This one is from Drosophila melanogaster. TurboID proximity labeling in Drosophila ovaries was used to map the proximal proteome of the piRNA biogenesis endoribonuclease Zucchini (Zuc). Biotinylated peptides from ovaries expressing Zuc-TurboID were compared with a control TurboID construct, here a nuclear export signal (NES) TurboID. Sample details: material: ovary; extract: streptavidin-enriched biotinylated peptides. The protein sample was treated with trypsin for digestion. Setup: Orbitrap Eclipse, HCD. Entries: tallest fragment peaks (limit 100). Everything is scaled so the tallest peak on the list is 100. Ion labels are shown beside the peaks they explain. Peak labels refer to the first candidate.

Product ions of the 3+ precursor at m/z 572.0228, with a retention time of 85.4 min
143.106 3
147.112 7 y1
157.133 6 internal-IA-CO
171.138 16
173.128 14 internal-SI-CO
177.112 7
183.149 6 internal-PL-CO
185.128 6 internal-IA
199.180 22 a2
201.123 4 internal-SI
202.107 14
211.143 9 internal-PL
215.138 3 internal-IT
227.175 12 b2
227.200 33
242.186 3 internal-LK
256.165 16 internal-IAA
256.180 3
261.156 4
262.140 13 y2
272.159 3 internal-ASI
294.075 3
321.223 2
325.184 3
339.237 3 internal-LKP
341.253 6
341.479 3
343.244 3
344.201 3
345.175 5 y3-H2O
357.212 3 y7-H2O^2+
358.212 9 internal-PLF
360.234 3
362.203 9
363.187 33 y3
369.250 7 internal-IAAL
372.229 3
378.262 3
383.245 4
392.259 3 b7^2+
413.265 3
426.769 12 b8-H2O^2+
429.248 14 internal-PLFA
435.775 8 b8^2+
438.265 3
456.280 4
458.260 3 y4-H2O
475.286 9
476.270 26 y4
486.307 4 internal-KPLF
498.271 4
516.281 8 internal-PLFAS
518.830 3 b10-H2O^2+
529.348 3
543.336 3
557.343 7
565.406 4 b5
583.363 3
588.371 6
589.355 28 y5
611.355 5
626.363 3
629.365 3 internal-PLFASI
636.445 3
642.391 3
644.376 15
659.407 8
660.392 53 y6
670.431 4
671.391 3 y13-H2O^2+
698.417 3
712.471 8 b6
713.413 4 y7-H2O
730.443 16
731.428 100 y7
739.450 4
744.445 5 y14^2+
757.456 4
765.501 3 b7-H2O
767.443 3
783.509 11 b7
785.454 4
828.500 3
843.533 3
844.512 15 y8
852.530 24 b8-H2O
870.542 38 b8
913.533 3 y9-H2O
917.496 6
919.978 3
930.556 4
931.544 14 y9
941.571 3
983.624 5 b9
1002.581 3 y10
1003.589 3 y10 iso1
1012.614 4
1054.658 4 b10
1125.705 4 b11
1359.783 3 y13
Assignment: ILKPLFASIAALITN(+0.98)K - 98%
Mods: deamidation on N15 | Chemical formula: C82H140N18O21 | Monoisotopic mass: 1713.0440 Da | Error: +1.5 ppm | Intensity explained: 69% | Residues the ladder does not order: P4-L5